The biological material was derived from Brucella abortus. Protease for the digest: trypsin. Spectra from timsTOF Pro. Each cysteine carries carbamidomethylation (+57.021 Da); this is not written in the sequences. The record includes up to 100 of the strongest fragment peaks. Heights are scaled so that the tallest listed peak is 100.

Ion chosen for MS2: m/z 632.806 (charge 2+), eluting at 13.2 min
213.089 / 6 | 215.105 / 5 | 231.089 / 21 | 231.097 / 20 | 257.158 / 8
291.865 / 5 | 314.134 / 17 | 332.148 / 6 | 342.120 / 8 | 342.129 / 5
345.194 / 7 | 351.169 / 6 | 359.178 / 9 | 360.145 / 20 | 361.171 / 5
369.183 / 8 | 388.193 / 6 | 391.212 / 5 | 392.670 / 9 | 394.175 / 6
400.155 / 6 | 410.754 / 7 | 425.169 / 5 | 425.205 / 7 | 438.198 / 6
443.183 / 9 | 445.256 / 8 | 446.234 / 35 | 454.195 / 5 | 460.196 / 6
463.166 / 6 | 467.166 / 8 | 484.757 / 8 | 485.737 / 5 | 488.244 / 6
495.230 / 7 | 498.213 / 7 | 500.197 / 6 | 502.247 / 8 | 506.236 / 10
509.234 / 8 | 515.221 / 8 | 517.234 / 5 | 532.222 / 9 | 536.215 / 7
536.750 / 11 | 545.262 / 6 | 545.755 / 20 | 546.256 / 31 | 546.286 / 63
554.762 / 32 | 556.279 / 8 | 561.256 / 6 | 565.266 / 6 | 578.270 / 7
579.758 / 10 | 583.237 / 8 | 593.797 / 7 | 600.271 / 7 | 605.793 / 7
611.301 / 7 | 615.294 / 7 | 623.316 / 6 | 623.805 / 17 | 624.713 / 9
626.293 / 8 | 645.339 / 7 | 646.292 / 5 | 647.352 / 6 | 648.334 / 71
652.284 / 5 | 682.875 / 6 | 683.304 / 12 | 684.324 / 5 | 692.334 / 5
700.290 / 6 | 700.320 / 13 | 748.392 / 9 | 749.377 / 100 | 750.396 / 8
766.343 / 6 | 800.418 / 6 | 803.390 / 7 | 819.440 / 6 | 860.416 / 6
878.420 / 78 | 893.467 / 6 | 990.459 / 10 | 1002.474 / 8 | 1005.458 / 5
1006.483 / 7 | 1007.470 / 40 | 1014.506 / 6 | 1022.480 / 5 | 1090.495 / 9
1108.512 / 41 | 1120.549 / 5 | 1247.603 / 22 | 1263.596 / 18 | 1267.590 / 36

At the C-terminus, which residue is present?
That is arginine (R).

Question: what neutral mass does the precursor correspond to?
Multiplying (m/z − 1.00728) by 2 gives a neutral mass of 1263.597 Da.

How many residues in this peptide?
It has 12 residues.

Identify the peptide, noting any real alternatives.
GVTEETTTGVN[Deamidated]R - high

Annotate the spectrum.
749.377 y7, 878.420 y8, 648.334 y6, 1108.512 y10, 1007.470 y9, 446.234 y4, 554.762 y10++, 546.256 y10-NH3++, 231.097 internal TE, 545.755 y10-H2O++, 314.134 internal ETT-H2O, 623.805 precursor-H2O++, 700.320 b7-H2O, 1090.495 b11, 369.183 b4-H2O, 495.230 y9-H2O++, 498.213 b5-H2O, 860.416 y8-H2O, 213.089 internal TE-H2O, 332.148 internal ETT, 215.105 internal VN[Deamidated], 361.171 internal TTTG

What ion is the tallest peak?
The ion observed at m/z 749.377 is y7. It represents the last 7 residues (TTTGVNR), charge 1+.